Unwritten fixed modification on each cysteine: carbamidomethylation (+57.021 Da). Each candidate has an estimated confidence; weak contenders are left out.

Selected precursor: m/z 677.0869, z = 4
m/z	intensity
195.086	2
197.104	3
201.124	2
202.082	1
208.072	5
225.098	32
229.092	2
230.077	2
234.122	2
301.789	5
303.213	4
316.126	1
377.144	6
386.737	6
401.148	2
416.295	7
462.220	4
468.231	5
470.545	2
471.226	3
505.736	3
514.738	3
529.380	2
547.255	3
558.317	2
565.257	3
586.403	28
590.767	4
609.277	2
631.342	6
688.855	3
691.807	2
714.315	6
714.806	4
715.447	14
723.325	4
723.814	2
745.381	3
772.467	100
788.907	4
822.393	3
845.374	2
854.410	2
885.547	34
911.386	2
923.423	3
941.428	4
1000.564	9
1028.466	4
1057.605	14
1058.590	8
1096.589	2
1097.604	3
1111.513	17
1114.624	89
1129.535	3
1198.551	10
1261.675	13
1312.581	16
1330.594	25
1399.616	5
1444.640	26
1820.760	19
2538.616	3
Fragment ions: y2 +KR (303.213), y3 +I (416.295), y4 +L (529.380), y5 +G (586.403), y6 +E (715.447), y7 +G (772.467), y7²⁺ (386.737), y8 +I (885.547), y9 +D (1000.564), y10 +G (1057.605), y11 +G (1114.624), y12 +F (1261.675), y12²⁺ (631.342), y14²⁺ +NN (745.381), y15²⁺ +S (788.907), b2 +SH (225.098), b4 +SR (468.231), b8 (854.410), b9 +S (941.428), b9²⁺ (471.226), b10 +S (1028.466), b10²⁺ (514.738), b11 +T (1129.535), b11²⁺ (565.257), b13 +SN (1330.594), b14 +N (1444.640), b18 (1820.760), y11-H2O (1096.589), y11-NH3 (1097.604), b9-H2O (923.423), b9-H2O²⁺ (462.220), b10-H2O²⁺ (505.736), b11-H2O (1111.513), b12-H2O (1198.551), b13-H2O (1312.581), b14-NH3²⁺ (714.315), a2 (197.104), int. SN (202.082), int. NN (229.092), int. GGD (230.077), int. SNN (316.126), int. FGGD (377.144)
Rank 1: SHSRPTTSSSTSNNFGGDIGEGLIKR, 99%
Elemental formula: C111H181N37O42
Monoisotopic mass: 2704.3165 Da
Matched intensity: 89%
Neutral mass: 2704.318 Da
Stretches of unproven order: S1-H2, S3-R4, P5-S8, K25-R26

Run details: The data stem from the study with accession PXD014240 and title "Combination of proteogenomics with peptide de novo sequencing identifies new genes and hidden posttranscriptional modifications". Sample organism: Sordaria macrospora. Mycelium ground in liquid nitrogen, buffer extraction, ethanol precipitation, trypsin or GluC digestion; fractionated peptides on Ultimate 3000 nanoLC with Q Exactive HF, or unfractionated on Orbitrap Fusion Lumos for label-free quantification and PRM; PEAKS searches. Recorded for this sample: strain: R19027 (wild type); genotype: wild type; genome: PRJNA391581; material: mycelium; time: 7 days; medium: BMM liquid medium; method: trypsin digestion, pH 8. Digested with trypsin.